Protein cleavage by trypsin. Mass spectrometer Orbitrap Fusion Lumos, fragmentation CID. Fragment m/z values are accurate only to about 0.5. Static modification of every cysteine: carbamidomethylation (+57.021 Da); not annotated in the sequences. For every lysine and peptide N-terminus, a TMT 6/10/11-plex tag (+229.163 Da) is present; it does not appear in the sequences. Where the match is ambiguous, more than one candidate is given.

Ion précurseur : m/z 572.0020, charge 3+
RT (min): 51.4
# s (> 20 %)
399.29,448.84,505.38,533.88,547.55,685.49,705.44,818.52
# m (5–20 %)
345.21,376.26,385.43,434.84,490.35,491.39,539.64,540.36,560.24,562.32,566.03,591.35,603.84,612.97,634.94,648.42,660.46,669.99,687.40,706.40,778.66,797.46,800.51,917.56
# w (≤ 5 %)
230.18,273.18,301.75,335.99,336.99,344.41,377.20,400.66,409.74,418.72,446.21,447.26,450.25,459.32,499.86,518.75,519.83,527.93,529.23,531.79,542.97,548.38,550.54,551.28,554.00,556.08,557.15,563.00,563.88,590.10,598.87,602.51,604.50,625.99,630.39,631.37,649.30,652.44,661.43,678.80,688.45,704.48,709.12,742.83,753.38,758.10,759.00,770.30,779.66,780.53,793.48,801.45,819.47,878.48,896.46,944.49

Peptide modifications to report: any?
None to report.

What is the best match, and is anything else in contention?
TDTLHVIGGTNK
ID confidence: very high, 98%

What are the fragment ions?
  376.26 y1
  377.20 y1 13C
  399.29 b5^2
  409.74 y6^2
  446.21 b2
  447.26 b2 13C
  448.84 b6^2
  459.32 y7^2
  490.35 y2
  505.38 b7^2
  527.93 y8^2
  533.88 b8^2
  562.32 b9^2
  566.03 precursor-18^3
  591.35 y3
  612.97 b10^2
  630.39 y4-18
  631.37 y4-18 13C
  634.94 y10^2
  648.42 y4
  649.30 y4 13C
  660.46 b4
  661.43 b4 13C
  669.99 b11^2
  687.40 y5-18
  705.44 y5
  706.40 y5 13C
  797.46 b5
  800.51 y6-18
  818.52 y6
  819.47 y6 13C
  896.46 b6
  917.56 y7

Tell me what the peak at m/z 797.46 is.
The annotation at m/z 797.46 is b5, which stands for the first 5 residues (TDTLH), charge 1+.

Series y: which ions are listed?
y1, y2, y3, y4, y5, y6, y7, y8 and y10.